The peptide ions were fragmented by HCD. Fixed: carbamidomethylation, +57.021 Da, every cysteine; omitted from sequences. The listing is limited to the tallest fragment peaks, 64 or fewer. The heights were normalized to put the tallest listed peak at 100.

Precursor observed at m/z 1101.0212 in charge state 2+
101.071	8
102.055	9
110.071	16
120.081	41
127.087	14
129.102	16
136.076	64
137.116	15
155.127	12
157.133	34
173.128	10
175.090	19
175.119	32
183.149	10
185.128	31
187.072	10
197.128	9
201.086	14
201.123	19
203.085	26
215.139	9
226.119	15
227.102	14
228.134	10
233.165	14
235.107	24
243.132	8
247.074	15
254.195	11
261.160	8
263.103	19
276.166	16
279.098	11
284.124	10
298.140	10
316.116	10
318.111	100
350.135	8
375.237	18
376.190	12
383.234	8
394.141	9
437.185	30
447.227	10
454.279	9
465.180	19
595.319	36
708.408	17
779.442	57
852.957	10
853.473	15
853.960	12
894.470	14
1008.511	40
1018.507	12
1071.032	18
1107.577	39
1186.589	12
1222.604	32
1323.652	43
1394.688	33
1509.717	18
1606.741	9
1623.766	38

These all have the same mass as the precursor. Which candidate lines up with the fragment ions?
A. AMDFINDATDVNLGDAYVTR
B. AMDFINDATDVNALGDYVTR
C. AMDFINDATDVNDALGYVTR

C

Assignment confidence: confident
Peaks accounted for: 120.081 [imm F], 136.076 [imm Y], 157.133 [AL-CO internal], 173.128 [VT-CO internal], 175.090 [a2], 175.119 [y1], 185.128 [AL internal], 187.072 [DA internal], 201.123 [VT internal], 203.085 [b2], 228.134 [IN internal], 233.165 [FI-CO internal], 235.107 [DF-CO internal], 247.074 [MD internal], 261.160 [FI internal], 263.103 [DF internal], 276.166 [y2], 318.111 [b3], 375.237 [y3], 394.141 [MDF internal], 437.185 [a4], 465.180 [b4], 595.319 [y5], 708.408 [y6], 779.442 [y7], 894.470 [y8], 1008.511 [y9], 1107.577 [y10], 1222.604 [y11], 1323.652 [y12], 1394.688 [y13], 1509.717 [y14], 1606.741 [y15-NH3], 1623.766 [y15]